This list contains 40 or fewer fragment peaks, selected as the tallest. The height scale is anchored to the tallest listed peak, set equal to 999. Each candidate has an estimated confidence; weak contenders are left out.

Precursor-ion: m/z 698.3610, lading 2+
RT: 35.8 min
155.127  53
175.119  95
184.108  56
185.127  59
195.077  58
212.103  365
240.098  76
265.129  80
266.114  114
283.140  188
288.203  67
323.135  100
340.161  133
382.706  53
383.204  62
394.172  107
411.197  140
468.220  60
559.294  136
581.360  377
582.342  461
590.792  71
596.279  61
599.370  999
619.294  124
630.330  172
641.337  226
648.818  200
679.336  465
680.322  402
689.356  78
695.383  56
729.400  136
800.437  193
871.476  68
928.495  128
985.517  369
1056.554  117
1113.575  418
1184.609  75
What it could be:
  NPAGAGGAAVAGAAGGAR, probability 99%
Modifications: none; Molecular formula: C56H94N22O20; Monoisotopic mass: 1394.7015 Da; Precursor mass error: +4.3 ppm; Backbone bonds with an ion: 12 of 17; Protein match: Protein O-GlcNAcase (OGA, O60502); Taxon: Homo sapiens
Ion assignments:
- 175.119: y1
- 559.294: y7
- 630.330: y8
- 729.400: y9
- 800.437: y10
- 871.476: y11
- 928.495: y12
- 985.517: y13
- 1056.554: y14
- 1113.575: y15
- 1184.609: y16
- 641.337: y17²⁺
- 212.103: b2
- 283.140: b3
- 340.161: b4
- 411.197: b5
- 468.220: b6
- 596.279: b8
- 195.077: b2-NH3
- 265.129: b3-H2O
- 266.114: b3-NH3
- 323.135: b4-NH3
- 394.172: b5-NH3
- 184.108: a2
- 383.204: a5
- 689.356: prec-H2O²⁺

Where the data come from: Organism of origin: Homo sapiens. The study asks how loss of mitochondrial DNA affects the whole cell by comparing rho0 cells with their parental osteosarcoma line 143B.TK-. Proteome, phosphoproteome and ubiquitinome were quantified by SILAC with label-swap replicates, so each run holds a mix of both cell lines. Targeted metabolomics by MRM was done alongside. Sample conditions: material: cells; strain: 143B.TK- and its rho0 derivative (mixed); method: SILAC labelling, Q Exactive; silac mix: rho0 cells versus parental 143B.TK- cells. Ion dissociation was performed by HCD.